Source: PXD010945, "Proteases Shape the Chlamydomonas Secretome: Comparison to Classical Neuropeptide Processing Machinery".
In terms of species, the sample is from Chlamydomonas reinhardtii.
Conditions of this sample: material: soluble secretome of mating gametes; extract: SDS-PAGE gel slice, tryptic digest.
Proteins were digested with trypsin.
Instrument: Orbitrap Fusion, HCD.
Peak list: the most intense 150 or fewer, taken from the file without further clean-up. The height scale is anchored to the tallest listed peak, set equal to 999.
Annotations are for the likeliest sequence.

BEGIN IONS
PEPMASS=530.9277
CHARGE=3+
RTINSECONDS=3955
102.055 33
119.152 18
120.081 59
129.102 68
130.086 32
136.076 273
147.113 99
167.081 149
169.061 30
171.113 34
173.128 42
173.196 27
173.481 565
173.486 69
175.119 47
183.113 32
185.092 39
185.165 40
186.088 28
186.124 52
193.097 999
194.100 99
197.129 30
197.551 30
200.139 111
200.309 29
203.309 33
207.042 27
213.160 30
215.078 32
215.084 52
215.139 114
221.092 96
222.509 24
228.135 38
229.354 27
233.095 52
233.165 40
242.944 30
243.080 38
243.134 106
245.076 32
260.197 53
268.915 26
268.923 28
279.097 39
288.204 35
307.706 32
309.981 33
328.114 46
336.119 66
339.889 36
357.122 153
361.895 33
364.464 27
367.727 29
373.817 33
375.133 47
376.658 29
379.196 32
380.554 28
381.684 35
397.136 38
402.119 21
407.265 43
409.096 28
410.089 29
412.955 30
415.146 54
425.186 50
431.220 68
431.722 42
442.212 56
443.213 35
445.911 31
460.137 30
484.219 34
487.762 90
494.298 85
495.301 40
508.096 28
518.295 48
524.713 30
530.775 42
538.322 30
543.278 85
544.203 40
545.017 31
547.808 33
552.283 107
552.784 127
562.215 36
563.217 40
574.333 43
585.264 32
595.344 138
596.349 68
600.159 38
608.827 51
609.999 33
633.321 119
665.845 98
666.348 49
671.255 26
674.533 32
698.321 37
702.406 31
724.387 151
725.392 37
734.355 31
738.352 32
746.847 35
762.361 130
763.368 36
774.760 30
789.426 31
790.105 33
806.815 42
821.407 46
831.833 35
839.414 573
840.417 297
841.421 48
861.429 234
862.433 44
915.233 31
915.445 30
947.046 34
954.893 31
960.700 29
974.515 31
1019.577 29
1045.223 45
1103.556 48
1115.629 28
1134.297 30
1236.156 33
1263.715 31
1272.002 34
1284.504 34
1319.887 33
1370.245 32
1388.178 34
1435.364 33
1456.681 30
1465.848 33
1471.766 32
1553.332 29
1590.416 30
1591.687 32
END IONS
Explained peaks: y1 at 147.113; y5 at 518.295; y6 at 633.321; y7 at 762.361; y7²⁺ at 381.684; y8 at 861.429; y8²⁺ at 431.220; y9 at 974.515; y9²⁺ at 487.762; y10 at 1103.556; y10²⁺ at 552.283; y11²⁺ at 608.827; y12²⁺ at 665.845; b3 at 375.133; y1-H2O at 129.102; y1-NH3 at 130.086; y2-H2O at 186.124; y10-H2O²⁺ at 543.278; b2-H2O at 243.080; b3-H2O at 357.122; a1 at 102.055; a2 at 233.095; y8²⁺ isotope at 431.722; y10²⁺ isotope at 552.784; y12²⁺ isotope at 666.348; y7 isotope at 763.368; y8 isotope at 862.433
Proposed peptides:
1) EMNIEIVEDEGKGK (prob. 99%)
Modifications: none
Molecular formula: C66H111N17O26S
Precursor error: +0.4 ppm
Explained intensity: 21%
Cleavages seen: 9 of 13
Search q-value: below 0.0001
Protein match: 4-hydroxy-3-methylbut-2-enyl diphosphate reductase (CHLRE_08g372950v5, A8JEV9)
Residues: 150-163
Precursor neutral mass: 1589.761 Da
Probable co-eluting peptide: GYDETSFLK (2+, m/z 530.25): b2 at 221.092; y2 at 260.197; b3 at 336.119; y3 at 407.265; y4 at 494.298; y5 at 595.344; y6 at 724.387; y7 at 839.414